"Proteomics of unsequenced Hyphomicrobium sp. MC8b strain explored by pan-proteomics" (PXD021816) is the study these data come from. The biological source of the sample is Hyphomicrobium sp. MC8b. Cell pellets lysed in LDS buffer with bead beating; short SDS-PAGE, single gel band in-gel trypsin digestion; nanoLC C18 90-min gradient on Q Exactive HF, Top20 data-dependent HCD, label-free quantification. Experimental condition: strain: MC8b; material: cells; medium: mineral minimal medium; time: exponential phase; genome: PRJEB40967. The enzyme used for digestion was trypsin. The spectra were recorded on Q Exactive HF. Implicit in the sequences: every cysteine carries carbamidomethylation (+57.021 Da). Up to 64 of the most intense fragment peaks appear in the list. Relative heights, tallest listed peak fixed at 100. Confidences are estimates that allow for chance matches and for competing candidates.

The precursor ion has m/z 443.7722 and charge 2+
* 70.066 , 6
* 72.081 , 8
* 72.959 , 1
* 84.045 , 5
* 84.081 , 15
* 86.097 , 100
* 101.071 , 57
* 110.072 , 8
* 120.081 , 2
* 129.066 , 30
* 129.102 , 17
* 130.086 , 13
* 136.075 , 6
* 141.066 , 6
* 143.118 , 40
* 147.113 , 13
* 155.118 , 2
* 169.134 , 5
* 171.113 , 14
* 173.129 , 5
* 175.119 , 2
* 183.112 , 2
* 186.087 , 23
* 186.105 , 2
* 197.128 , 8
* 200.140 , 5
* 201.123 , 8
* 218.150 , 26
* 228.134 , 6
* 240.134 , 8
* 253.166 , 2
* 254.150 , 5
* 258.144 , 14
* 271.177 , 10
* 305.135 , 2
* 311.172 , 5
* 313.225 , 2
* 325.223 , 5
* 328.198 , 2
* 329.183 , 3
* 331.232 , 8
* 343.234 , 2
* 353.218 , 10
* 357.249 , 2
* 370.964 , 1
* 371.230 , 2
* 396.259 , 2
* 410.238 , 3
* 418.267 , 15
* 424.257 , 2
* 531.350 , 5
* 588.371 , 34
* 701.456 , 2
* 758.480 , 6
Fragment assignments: y1 +K = 147.11 | y2 +A = 218.15 | y3 +I = 331.23 | y4 +S = 418.27 | y5 +L = 531.35 | y6 +G = 588.37 | y7 +L = 701.46 | y8 +G = 758.48 | b2 +GA = 129.07 | b3 +G = 186.09 | y1-H2O = 129.10 | y1-NH3 = 130.09 | y2-H2O = 200.14 | y2-NH3 = 201.12 | y3-H2O = 313.23 | y8-NH3^2 = 371.23 | a2 = 101.07 | internal GL-CO = 143.12 | internal GL = 171.11 | internal GLG = 228.13 | internal GLS-H2O = 240.13 | internal GLS = 258.14 | imm K-NH3 = 84.08 | imm L/I = 86.10
Likeliest peptide: GAGLGLSIAK
Estimated probability: 99%
Mods: none; Molecular formula: C39H71N11O12; Calculated monoisotopic mass: 885.5284 Da; Precursor error: +1.7 ppm; Intensity explained: 79%; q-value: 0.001; Source protein: histidine kinase (SAMN04488557_0402, A0A1I7MV43); Neutral mass: 885.530 Da; Order taken from the database: G1-A2